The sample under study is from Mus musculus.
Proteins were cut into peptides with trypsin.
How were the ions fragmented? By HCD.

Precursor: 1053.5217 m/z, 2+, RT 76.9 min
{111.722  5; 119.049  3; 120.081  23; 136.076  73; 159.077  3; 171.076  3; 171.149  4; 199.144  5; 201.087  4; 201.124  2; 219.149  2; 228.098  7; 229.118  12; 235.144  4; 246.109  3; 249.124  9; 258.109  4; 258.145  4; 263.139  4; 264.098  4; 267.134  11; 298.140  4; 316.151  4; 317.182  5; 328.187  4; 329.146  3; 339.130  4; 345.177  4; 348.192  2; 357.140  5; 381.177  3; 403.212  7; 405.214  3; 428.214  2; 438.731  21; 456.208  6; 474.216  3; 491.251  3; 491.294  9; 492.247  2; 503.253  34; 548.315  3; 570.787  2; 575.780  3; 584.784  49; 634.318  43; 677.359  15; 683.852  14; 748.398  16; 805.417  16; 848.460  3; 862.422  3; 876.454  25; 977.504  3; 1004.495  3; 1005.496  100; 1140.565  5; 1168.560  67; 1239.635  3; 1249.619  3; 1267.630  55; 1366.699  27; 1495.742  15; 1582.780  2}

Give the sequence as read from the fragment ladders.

A neutral mass of 2105.029 Da follows from the precursor at m/z 1053.5217 with charge 2+.

The b series goes from the N-terminus, and its starting value is a proton (1.007):
b1 491.294: +490.287 = W with the terminal +304.21
b2 548.315: +57.021 = G
b3 677.359: +129.044 = E
b4 748.398: +71.039 = A
b5 805.417: +57.019 = G
b6 876.454: +71.037 = A
b7 1005.496: +129.042 = E
b8 1168.560: +163.064 = Y
b9 1267.630: +99.070 = V
b10 1366.699: +99.069 = V
b11 1495.742: +129.043 = E
b12 1582.780: +87.038 = S
The gap from the last b ion to the whole peptide (MH+, less water) is 505.25, which corresponds to an open gap

Sequence with mass gaps: [+304.2071]-WGEAGAEYVVES[505.25 Da].

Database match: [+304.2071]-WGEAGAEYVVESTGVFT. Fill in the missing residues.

505.25: TGVFT, 505.254 by calculation
The whole peptide comes to 2105.028 Da, against 2105.029 measured.

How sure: very high
Annotation: imm. F = 120.081, imm. Y = 136.076, internal TG = 159.077, internal VV-CO = 171.149, internal VV = 199.144, internal EA = 201.087, internal VE-CO = 201.124, internal STG-H2O = 228.098, internal VE = 229.118, internal YV-CO = 235.144, internal STG = 246.109, y2-H2O = 249.124, internal GEA = 258.109, internal TGV = 258.145, internal YV = 263.139, y2 = 267.134, internal VES-H2O = 298.140, internal VES = 316.151, internal VVE = 328.187, internal EAGA = 329.146, internal STGV = 345.177, y3-H2O = 348.192, y4-H2O = 405.214, internal EYVV = 491.251, b1 = 491.294, b2 = 548.315, b3 = 677.359, b4 = 748.398, b5 = 805.417, a6 = 848.460, b6 = 876.454, a7 = 977.504, b7 = 1005.496, a8 = 1140.565, b8 = 1168.560, a9 = 1239.635, b9-H2O = 1249.619, b9 = 1267.630, b10 = 1366.699, b11 = 1495.742, b12 = 1582.780